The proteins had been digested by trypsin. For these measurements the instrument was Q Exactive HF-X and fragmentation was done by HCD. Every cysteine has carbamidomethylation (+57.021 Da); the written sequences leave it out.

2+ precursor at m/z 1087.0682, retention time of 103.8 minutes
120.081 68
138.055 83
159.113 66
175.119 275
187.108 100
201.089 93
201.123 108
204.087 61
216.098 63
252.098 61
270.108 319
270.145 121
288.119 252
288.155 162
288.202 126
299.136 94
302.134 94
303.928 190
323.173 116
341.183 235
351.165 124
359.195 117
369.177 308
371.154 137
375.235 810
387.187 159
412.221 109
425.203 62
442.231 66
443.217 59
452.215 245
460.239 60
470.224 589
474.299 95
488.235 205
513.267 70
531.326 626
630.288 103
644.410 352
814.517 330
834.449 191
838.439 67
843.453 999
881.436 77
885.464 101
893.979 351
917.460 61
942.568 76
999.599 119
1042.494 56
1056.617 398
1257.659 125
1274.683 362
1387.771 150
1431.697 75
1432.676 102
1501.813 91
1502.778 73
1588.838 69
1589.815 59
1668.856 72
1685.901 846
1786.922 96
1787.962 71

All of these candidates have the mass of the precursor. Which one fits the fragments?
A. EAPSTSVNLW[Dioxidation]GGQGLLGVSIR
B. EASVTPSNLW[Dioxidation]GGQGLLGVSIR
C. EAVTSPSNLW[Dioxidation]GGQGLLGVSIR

B; EASVTPSNLW[Dioxidation]GGQGLLGVSIR. The number of matched b and y ions is 14 for A, 21 for B and 18 for C.

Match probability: 0.90
Ion assignments: 843.45 y16^2, 1685.90 y16, 375.24 y3, 531.33 y5, 470.22 b5-18, 1056.62 y11, 1274.68 y12, 644.41 y6, 893.98 y17^2, 814.52 y8, 270.11 b3-18, 369.18 b4-18, 175.12 y1, 288.12 b3, 488.24 b5, 834.45 y16-18^2, 288.16 internal-SVT, 387.19 b4, 1387.77 y13, 288.20 y2, 1257.66 y12-17, 270.15 internal-SVT-18, 999.60 y10, 359.20 a4, 412.22 internal-PSNL, 201.12 internal-VT, 630.29 internal-PSNLW[Dioxidation], 885.46 y17-17^2, 187.11 internal-SV, 474.30 y4, 299.14 internal-PSN, 201.09 b2, 1501.81 y14, 881.44 b9-18, 942.57 y9, 1668.86 y16-17, 1588.84 y15, 159.11 internal-SV-28, 460.24 a5